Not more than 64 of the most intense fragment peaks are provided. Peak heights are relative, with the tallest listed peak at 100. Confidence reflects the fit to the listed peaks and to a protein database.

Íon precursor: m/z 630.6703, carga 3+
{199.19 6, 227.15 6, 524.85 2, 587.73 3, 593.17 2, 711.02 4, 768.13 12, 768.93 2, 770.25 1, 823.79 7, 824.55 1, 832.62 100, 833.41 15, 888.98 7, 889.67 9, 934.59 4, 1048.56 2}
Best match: IIENFVLEEETIRER (probable)
Chemical formula: C83H136N22O28
Calculated mass: 1888.9894 Da
Precursor error: -0.2 ppm
Share of listed intensity explained: 75%
Bond coverage: 5 of 14
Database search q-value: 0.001
Source protein: Uncharacterized protein (Tb11.01.2340, Q383M2)
Location: 167-181
Organism: Trypanosoma brucei
Observed mass: 1888.989 Da
Peak identities:
m/z 587.73: y9^2+
m/z 711.02: y11^2+
m/z 768.13: y12^2+
m/z 832.62: y13^2+
m/z 888.98: y14^2+
m/z 227.15: b2
m/z 199.19: a2

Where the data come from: The sample was taken from Trypanosoma brucei brucei TREU927. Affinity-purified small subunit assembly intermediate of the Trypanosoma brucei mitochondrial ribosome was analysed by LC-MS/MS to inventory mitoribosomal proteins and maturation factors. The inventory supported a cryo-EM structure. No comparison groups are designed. The sample: strain: TREU927; material: affinity-purified mitoribosomal small subunit assembly intermediate. The protease used was trypsin. The mass spectrometer was LTQ Orbitrap Elite. MS2 resolution: low (0.5 m/z tolerance).